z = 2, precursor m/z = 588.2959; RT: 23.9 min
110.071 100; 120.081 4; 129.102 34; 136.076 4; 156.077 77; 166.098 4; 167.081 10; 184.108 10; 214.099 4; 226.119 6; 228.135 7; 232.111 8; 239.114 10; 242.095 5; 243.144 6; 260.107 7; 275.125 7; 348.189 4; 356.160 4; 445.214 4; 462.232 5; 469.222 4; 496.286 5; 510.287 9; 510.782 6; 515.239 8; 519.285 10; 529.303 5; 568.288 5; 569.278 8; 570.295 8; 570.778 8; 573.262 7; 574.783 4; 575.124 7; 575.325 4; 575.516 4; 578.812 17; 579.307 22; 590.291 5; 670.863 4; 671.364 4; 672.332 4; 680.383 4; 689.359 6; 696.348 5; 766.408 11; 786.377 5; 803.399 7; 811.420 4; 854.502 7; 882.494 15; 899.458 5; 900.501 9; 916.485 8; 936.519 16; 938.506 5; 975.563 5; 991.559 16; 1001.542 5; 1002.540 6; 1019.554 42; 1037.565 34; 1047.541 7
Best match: QMLNVQNKNS
Confidence: firm
Mods: none; Formula: C47H82N16O17S; Monoisotopic mass: 1174.5765 Da; Explained intensity: 14%; Cleavages seen: 6 of 9; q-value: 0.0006; Measured neutral mass: 1174.577 Da
Fragment ions: 232.111 [a2+], 242.095 [b2-H2O+], 260.107 [b2+], 348.189 [y3+], 356.160 [b3-NH3+], 462.232 [y4+], 469.222 [b4-H2O+], 568.288 [b5-H2O+], 569.278 [b5-NH3+], 573.262 [y5-NH3+], 590.291 [y5+], 672.332 [y6-NH3+], 689.359 [y6+], 696.348 [b6-H2O+], 786.377 [y7-NH3+], 803.399 [y7+], 899.458 [y8-NH3+], 916.485 [y8+]
Likely interfering peptide: HTNLRLFHH (2+), giving 156.077 [y1+], 239.114 [b2+], 882.494 [b7+], 936.519 [y7+], 1019.554 [b8+], 1037.565 [y8+]

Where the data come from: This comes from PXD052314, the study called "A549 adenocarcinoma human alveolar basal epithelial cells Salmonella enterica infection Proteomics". The study's record names Escherichia coli and Homo sapiens. Experimental condition: strain: A549; material: cells. Digestion protocol: none (no protease). Acquisition details: instrument Orbitrap Exploris 480, fragmentation HCD.